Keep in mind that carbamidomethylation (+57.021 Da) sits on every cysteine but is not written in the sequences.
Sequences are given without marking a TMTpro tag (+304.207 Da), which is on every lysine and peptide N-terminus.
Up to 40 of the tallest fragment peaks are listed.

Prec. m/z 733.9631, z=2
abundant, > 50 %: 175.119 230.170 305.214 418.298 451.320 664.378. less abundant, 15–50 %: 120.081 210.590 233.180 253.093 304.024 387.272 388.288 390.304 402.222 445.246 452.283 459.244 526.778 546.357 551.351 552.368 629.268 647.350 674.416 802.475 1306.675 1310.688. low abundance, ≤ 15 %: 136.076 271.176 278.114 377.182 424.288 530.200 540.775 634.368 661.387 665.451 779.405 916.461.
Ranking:
  IQQQLTK | 0.99
Molecular formula: C53[13C]14H117N13[15N]4O18
Theoretical neutral mass: 1465.9114 Da
Mass error: +0.2 ppm
Taxon: Rattus norvegicus
Measured neutral mass: 1465.912 Da
Order not shown by the fragments: none
Identified fragments:
- 305.214: whole tag
- 390.304: a1
- 418.298: b1
- 451.320: y1
- 452.283: y5-18(2+)
- 546.357: b2
- 552.368: y2
- 665.451: y3
- 674.416: b3
- 802.475: b4
Apparently also in the isolation window: FVHDNYVIR, charge 2, m/z 733.91; its peaks: y1 175.119, y3 387.272, b2 551.351, y5 664.378, y6 779.405, y7 916.461

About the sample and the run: Sample: Rattus norvegicus. Digest: trypsin. MS2 spectra: HCD, acquired on Q Exactive HF.